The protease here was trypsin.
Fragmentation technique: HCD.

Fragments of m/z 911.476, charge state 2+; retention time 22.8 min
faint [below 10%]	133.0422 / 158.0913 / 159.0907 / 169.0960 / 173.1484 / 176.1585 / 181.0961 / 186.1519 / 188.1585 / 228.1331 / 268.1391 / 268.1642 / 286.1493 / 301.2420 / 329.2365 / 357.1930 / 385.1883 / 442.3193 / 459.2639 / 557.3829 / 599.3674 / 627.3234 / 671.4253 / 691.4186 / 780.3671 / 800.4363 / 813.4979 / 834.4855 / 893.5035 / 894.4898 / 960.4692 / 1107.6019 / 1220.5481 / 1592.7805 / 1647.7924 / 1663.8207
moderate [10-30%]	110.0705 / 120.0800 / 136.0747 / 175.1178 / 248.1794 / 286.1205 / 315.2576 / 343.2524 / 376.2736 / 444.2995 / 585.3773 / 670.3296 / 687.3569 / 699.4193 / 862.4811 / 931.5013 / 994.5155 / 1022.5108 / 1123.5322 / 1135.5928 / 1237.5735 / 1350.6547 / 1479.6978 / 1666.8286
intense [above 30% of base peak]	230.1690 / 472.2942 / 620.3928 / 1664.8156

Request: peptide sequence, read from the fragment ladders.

For the precursor at m/z 911.476 in charge state 2+, the neutral mass is 1820.937 Da.

From a start of water plus a proton (19.018), the y ions read from the C-terminal end:
y1 175.1178: +156.1000 = R
y(n) 459.2639: +284.1461 = tentatively F + H, or Q + R, order unknown
y(n) 687.3569: +228.0930 = tentatively D + L/I, or E + V, or M + P, or N + N, order unknown
y(n) 800.4363: +113.0794 = L/I
y(n) 960.4692: +160.0329 = C(+57.02)
y(n) 1123.5322: +163.0630 = Y
y(n) 1237.5735: +114.0413 = N
y(n) 1350.6547: +113.0812 = L/I
y(n) 1479.6978: +129.0431 = E
End of the y ladder to MH+: 342.25 = L/I with the terminal +229.16

The b series is read from the N-terminus and starts from a proton (1.007):
b1 343.2524: +342.2451 = L/I with the terminal +229.16
b2 472.2942: +129.0418 = E
b3 585.3773: +113.0831 = L/I
b4 699.4193: +114.0420 = N
b5 862.4811: +163.0618 = Y
b6 1022.5108: +160.0297 = C(+57.02)
b7 1135.5928: +113.0820 = L/I

Combined: (tmt)-LELNYC(cam)L[228.0930 Da][284.1461 Da]R. These steps give only the mass of each gap. Any L could be I.

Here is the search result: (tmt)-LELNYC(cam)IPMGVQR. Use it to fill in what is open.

228.0930 Da is PM, whose residues add up to 228.093.
284.1461 Da is GVQ, whose residues add up to 284.148.
The whole peptide comes to 1820.948 Da, against 1820.937 measured.

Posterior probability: 99%
What each peak is: 133.0422 -> imm. C(cam), 136.0747 -> imm. Y, 158.0913 -> y1-NH3, 175.1178 -> y1, 228.1331 -> internal-LN, 230.1690 -> tag ion, 286.1205 -> internal-PMG, 286.1493 -> y2-NH3, 315.2576 -> a1, 343.2524 -> b1, 385.1883 -> internal-PMGV, 444.2995 -> a2, 459.2639 -> y4, 472.2942 -> b2, 557.3829 -> a3, 585.3773 -> b3, 670.3296 -> y6-NH3, 671.4253 -> a4, 687.3569 -> y6, 699.4193 -> b4, 800.4363 -> y7, 834.4855 -> a5, 862.4811 -> b5, 960.4692 -> y8, 994.5155 -> a6, 1022.5108 -> b6, 1107.6019 -> a7, 1123.5322 -> y9, 1135.5928 -> b7, 1220.5481 -> y10-NH3, 1237.5735 -> y10, 1350.6547 -> y11, 1479.6978 -> y12